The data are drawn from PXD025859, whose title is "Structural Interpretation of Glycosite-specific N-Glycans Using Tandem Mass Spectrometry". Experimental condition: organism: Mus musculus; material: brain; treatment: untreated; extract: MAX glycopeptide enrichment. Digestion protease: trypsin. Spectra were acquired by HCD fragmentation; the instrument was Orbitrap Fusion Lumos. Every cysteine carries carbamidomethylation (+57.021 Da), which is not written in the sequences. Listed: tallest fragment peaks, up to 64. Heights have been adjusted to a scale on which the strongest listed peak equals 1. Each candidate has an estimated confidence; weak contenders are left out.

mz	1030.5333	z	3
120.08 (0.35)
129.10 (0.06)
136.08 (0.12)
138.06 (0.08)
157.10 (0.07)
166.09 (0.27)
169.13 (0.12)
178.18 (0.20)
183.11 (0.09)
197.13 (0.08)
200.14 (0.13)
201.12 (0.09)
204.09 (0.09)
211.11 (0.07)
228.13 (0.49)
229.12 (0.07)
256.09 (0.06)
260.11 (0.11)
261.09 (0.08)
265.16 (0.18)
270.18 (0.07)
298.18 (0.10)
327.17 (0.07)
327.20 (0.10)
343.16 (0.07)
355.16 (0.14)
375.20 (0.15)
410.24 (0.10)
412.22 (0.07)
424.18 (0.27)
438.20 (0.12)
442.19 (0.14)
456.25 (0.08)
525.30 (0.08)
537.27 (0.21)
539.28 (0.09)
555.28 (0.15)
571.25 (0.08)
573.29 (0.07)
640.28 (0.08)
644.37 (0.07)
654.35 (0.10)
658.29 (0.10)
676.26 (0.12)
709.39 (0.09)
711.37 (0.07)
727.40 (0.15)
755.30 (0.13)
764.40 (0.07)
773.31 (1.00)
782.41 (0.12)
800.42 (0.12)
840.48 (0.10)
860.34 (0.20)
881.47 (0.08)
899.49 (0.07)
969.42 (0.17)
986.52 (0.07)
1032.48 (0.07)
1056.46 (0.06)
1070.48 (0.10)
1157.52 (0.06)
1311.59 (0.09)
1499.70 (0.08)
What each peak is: 166.09 [y1 +F] | 265.16 [y2 +V] | 573.29 [b6] | 800.42 [b9 +VGA] | 899.49 [b10 +V] | 986.52 [b11 +S] | 375.20 [y3-H2O] | 256.09 [b3-H2O] | 355.16 [b4-H2O] | 442.19 [b5-H2O] | 555.28 [b6-H2O] | 654.35 [b7-H2O] | 711.37 [b8-H2O] | 782.41 [b9-H2O] | 881.47 [b10-H2O] | 228.13 [internal-VGA] | 270.18 [internal-IVG] | 298.18 [internal-PVT] | 327.20 [internal-VQV] | 424.18 [internal-PPGGD] | 456.25 [internal-PVTSA] | 571.25 [internal-PPGGDF] | 120.08 [immonium F]
Possible peptides:
1. EGSVSIVGAVSPPGGDFSDPVTSATLGIVQVF [about even, 60%]
Neutral mass: 3088.578 Da